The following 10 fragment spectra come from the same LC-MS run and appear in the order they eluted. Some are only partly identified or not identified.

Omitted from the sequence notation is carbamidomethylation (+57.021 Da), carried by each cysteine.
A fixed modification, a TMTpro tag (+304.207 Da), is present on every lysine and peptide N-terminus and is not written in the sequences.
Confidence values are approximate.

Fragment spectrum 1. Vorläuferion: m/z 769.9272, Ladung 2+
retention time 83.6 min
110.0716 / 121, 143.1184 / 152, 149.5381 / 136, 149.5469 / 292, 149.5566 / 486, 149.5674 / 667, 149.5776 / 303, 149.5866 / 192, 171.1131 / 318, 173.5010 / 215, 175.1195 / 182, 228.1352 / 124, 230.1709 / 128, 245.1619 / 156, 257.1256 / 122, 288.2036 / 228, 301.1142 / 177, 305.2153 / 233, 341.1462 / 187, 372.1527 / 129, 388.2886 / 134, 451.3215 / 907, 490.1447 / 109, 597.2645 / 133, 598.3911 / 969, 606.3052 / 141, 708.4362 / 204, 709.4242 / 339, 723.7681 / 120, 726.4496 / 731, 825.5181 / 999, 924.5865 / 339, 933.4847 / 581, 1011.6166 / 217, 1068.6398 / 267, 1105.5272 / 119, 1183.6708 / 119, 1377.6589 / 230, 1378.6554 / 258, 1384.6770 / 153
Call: no reliable match

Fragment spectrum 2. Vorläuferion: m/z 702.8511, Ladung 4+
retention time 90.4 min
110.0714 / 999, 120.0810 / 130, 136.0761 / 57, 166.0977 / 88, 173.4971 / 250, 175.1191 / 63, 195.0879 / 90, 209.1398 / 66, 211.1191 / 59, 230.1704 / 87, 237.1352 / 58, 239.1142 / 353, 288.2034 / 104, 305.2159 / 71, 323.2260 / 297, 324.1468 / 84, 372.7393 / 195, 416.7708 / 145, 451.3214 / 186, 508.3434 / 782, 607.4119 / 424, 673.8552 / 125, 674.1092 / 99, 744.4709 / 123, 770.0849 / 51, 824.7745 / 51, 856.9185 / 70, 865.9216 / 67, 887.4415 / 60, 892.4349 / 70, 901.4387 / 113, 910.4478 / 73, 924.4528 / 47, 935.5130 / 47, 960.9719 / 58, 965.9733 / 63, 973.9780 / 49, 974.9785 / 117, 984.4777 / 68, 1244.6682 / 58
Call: unassigned

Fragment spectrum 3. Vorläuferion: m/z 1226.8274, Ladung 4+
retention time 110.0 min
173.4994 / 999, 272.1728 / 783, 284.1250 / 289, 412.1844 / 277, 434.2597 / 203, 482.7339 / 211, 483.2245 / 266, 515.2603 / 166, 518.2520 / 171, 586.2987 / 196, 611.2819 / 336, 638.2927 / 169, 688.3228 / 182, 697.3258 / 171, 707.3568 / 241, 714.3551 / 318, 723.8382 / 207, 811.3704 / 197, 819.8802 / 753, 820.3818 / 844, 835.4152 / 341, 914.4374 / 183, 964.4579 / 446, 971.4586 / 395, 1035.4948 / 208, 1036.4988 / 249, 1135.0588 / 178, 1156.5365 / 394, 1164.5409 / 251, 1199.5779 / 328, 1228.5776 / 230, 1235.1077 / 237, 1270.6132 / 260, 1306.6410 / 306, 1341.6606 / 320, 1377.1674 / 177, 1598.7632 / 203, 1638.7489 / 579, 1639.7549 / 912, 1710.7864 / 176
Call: no reliable match

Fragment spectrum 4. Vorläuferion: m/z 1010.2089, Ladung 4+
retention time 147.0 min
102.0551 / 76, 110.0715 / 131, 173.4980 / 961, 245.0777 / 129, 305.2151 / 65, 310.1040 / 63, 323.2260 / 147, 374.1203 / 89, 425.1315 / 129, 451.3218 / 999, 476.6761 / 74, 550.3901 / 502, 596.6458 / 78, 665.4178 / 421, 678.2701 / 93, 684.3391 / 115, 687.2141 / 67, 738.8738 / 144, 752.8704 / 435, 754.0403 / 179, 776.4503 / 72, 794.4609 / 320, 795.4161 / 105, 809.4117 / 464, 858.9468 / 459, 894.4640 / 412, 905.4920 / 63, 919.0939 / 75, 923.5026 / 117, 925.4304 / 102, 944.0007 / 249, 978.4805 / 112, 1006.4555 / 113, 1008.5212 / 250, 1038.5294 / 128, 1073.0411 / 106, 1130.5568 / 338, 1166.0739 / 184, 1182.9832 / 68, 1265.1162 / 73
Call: not identified

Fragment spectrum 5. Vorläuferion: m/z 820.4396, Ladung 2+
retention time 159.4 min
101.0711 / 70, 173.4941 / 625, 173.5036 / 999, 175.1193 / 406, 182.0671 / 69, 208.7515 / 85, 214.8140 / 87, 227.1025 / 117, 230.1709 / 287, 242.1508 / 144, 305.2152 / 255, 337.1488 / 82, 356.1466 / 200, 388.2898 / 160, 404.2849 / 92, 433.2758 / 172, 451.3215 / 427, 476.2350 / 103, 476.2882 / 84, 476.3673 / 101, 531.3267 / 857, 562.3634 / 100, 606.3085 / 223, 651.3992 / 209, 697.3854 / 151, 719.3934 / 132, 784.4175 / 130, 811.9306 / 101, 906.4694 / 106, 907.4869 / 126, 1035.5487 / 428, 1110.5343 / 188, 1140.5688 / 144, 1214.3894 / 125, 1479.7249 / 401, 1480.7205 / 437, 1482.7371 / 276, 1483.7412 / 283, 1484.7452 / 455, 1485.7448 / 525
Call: no confident match

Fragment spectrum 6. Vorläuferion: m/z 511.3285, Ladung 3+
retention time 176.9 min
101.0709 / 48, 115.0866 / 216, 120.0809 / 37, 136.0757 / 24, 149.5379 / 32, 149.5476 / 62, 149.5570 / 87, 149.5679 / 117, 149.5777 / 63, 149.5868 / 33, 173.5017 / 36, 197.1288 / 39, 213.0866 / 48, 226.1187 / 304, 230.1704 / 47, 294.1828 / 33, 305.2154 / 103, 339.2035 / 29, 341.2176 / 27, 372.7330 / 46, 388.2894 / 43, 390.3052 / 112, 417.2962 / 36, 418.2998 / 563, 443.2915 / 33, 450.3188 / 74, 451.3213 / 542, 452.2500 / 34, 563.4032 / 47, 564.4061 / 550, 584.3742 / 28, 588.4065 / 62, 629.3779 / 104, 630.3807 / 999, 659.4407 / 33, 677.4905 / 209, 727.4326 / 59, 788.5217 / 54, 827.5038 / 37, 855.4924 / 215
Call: LPDPQILK - 90%
Molecular formula: C59[13C]14H124N12[15N]4O18
Share of listed intensity explained: 73%
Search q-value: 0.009
Assigned peaks: immonium Q at 101.0709 | int(PD) at 213.0866 | int(PQ) at 226.1187 | intact tag at 305.2154 | int(PQI) at 339.2035 | a1 at 390.3052 | b1 at 418.2998 | y5-NH3²⁺ at 443.2915 | y1 at 451.3213 | y2 at 564.4061 | b3 at 630.3807 | y3 at 677.4905 | b4 at 727.4326 | y4-NH3 at 788.5217 | b5 at 855.4924

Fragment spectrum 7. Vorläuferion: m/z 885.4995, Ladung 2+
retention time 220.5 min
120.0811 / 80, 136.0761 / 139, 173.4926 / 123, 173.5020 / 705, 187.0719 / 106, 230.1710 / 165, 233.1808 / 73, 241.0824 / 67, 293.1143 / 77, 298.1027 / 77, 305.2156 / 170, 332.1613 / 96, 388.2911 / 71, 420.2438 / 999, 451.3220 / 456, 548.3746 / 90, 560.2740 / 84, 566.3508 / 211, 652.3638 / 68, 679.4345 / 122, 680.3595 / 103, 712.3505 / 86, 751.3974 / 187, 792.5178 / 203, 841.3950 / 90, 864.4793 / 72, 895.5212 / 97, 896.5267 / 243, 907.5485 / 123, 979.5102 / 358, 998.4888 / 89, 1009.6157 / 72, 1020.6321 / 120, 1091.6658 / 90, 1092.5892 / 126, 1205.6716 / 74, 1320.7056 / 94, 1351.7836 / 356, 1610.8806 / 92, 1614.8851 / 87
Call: unassigned
Seems to contain ions of: DPYALDLIDK (2+, m/z 886.01): y1 at 451.3220 | y2 at 566.3508 | y3 at 679.4345 | b3 at 680.3595 | b4 at 751.3974 | y4 at 792.5178 | b5 at 864.4793 | b6 at 979.5102 | y6 at 1020.6321 | y7 at 1091.6658 | b7 at 1092.5892 | b8 at 1205.6716 | b9 at 1320.7056 | y9 at 1351.7836

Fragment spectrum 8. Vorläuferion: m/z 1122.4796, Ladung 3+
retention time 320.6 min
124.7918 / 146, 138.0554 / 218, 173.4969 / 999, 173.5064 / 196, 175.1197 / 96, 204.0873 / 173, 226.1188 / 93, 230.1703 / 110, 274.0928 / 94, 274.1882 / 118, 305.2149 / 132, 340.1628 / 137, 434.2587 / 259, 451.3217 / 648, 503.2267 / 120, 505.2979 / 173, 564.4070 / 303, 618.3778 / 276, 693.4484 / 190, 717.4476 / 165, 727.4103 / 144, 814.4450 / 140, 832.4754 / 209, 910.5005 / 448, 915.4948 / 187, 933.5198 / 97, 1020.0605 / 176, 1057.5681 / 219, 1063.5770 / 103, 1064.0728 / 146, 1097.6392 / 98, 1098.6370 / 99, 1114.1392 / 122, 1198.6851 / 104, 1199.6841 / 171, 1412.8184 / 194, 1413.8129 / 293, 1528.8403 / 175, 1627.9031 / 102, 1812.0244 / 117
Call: none found
Seems to contain ions of: EALVDTLTGILSPVQEVR (2+, m/z 1122.64): y1 at 175.1197 | y2 at 274.1882 | b2 at 505.2979 | b3 at 618.3778 | b4 at 717.4476 | y6 at 727.4103 | y7 at 814.4450 | b5 at 832.4754 | b6 at 933.5198 | y11 at 1198.6851 | y13 at 1412.8184

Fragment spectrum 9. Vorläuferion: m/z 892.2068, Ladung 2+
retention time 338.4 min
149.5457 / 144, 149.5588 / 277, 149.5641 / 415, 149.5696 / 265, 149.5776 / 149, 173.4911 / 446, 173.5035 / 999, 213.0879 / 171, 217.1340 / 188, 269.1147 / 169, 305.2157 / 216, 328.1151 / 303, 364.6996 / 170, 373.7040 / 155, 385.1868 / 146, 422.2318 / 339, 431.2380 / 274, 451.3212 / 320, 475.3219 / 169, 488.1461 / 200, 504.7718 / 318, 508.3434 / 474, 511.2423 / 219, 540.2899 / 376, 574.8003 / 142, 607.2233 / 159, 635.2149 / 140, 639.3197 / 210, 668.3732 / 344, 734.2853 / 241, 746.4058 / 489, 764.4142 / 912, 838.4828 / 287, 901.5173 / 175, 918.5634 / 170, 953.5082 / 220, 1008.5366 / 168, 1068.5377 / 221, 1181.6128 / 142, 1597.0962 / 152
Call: unassigned

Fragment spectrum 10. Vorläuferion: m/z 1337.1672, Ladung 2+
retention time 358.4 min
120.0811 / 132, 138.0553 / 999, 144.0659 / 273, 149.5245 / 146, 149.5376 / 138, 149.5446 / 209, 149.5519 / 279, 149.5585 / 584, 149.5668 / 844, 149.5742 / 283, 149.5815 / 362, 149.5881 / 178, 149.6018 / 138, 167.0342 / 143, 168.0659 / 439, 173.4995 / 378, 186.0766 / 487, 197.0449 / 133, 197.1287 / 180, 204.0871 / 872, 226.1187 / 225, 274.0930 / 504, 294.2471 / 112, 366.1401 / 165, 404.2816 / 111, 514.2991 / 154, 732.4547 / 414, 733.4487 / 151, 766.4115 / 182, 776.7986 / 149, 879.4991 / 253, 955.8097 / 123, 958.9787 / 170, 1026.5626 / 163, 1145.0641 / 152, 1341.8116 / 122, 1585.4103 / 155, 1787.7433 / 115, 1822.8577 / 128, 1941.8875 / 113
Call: no peptide assigned

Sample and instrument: Taxon: Mus musculus. Peptides were generated by digestion with trypsin. Instrument used: Orbitrap Fusion. Fragmentation used: HCD.